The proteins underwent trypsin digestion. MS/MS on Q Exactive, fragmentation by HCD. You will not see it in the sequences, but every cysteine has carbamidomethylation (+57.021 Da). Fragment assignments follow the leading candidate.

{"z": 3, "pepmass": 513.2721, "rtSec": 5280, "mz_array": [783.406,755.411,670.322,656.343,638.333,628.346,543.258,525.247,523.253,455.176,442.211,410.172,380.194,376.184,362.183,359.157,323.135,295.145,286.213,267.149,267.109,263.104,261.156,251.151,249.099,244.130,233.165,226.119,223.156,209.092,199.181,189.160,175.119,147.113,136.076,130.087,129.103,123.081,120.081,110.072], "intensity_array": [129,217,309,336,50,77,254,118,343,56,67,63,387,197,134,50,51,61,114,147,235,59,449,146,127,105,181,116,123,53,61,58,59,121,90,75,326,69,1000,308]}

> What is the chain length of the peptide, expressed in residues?
The peptide has 12 residues.

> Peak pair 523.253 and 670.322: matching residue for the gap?
The distance between the peaks is 147.069, which fits the residue mass of phenylalanine (F), 147.068.

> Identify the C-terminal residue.
K, lysine.

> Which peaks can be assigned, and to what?
- 110.072: imm. H
- 120.081: imm. F
- 129.103: y1-H2O+
- 130.087: y1-NH3+
- 136.076: imm. Y
- 147.113: y1+
- 223.156: internal HL-CO
- 244.130: y2-NH3+
- 249.099: b2-H2O+
- 251.151: internal HL
- 261.156: y2+
- 263.104: internal FD
- 267.109: b2+
- 267.149: internal FF-CO
- 295.145: internal FF
- 359.157: y3-NH3+
- 362.183: b3-H2O+
- 376.184: y3+
- 380.194: b3+
- 410.172: internal FFD
- 523.253: y4+
- 525.247: b4-H2O+
- 543.258: b4+
- 628.346: a5+
- 638.333: b5-H2O+
- 656.343: b5+
- 670.322: y5+
- 755.411: b6+
- 783.406: y6+

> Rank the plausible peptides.
EHLYLVLFFDNK
P(correct): 99%

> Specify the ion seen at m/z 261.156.
m/z: 261.156 | Ion: y2+ | Description: the last 2 residues (NK), charge 1+

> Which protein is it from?
Peregrin (BRPF1, P55201), residues 1140 to 1151.

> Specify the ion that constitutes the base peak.
m/z 120.081 is identified as imm. F, representing the immonium ion of phenylalanine.

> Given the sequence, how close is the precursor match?
The calculated m/z is 513.2732, so the error is -2.1 ppm.